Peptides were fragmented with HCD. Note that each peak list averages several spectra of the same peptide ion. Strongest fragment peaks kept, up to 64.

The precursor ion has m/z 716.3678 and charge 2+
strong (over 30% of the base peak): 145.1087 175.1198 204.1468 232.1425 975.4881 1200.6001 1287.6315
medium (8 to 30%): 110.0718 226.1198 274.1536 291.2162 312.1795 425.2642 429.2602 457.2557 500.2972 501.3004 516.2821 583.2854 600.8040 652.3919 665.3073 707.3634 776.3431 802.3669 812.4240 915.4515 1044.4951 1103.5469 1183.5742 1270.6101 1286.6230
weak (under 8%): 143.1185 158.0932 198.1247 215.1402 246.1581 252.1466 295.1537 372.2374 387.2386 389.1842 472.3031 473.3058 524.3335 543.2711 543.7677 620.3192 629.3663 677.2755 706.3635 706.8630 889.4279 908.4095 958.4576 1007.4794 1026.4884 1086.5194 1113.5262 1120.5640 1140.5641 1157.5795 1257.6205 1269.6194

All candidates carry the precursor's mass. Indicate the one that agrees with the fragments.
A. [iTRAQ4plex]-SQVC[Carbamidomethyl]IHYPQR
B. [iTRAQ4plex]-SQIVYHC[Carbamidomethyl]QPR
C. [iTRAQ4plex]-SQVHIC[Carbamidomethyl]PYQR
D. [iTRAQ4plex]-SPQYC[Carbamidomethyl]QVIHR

D
In terms of matched b and y ions, the counts are 5 for A, 5 for B, 5 for C and 17 for D.

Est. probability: 99%
Annotated peaks:
  1200.6001 y9
  232.1425 b1
  175.1198 y1
  145.1087 tag ion
  975.4881 y7
  204.1468 a1
  812.4240 y6
  226.1198 int. PQ
  600.8040 y9(2+)
  312.1795 y2
  429.2602 a3
  457.2557 b3
  110.0718 immonium H
  1103.5469 y8
  425.2642 y3
  707.3634 p-H2O(2+)
  1183.5742 y9-NH3
  776.3431 int. PQYC[Carbamidomethyl]QV
  652.3919 y5
  1086.5194 y8-NH3
  1007.4794 b7
  908.4095 b6
  295.1537 y2-NH3
  389.1842 int. PQY
  524.3335 y4
  677.2755 int. PQYC[Carbamidomethyl]Q
  198.1247 int. PQ-CO
  1257.6205 b9
  543.7677 y8-NH3(2+)
  620.3192 b4
  1120.5640 b8
  958.4576 y7-NH3
  158.0932 y1-NH3